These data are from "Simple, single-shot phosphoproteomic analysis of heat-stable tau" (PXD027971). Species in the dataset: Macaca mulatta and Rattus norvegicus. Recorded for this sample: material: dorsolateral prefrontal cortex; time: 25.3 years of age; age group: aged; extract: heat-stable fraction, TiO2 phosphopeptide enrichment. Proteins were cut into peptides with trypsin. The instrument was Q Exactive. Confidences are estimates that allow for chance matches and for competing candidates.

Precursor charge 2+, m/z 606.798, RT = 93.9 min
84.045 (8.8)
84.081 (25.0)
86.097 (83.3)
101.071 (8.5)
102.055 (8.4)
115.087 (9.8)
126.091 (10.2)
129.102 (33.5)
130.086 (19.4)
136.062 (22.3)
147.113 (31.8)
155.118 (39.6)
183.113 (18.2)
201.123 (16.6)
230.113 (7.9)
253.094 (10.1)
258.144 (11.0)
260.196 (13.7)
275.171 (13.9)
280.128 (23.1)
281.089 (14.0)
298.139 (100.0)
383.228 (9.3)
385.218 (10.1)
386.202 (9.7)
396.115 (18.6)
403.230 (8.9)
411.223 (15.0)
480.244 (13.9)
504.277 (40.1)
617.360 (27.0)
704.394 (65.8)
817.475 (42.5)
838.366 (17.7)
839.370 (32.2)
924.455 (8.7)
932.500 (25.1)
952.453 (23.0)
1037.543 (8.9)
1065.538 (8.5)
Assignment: S[+79.9663]LDLSITQQK
Confidence: 0.99
Molecular formula: C48H86N13O21P | Intensity explained: 73% | Bond coverage: 8 of 9 | Observed mass: 1211.581 Da
Fragment ions:
84.045 (8.8) (Imm-Q-NH3)
84.081 (25.0) (Imm-K-NH3)
86.097 (83.3) (Imm-L/I)
101.071 (8.5) (Imm-Q)
102.055 (8.4) (unassigned)
115.087 (9.8) (unassigned)
126.091 (10.2) (unassigned)
129.102 (33.5) (y1-H2O)
130.086 (19.4) (y1-NH3)
136.062 (22.3) (unassigned)
147.113 (31.8) (y1)
155.118 (39.6) (unassigned)
183.113 (18.2) (b2-H3PO4)
201.123 (16.6) (internal LS)
230.113 (7.9) (internal TQ)
253.094 (10.1) (a2)
258.144 (11.0) (y2-NH3)
260.196 (13.7) (unassigned)
275.171 (13.9) (y2)
280.128 (23.1) (unassigned)
281.089 (14.0) (b2)
298.139 (100.0) (b3-H3PO4)
383.228 (9.3) (unassigned)
385.218 (10.1) (y3-H2O)
386.202 (9.7) (y3-NH3)
396.115 (18.6) (b3)
403.230 (8.9) (y3)
411.223 (15.0) (b4-H3PO4)
480.244 (13.9) (unassigned)
504.277 (40.1) (y4)
617.360 (27.0) (y5)
704.394 (65.8) (y6)
817.475 (42.5) (y7)
838.366 (17.7) (unassigned)
839.370 (32.2) (unassigned)
924.455 (8.7) (unassigned)
932.500 (25.1) (y8)
952.453 (23.0) (unassigned)
1037.543 (8.9) (unassigned)
1065.538 (8.5) (unassigned)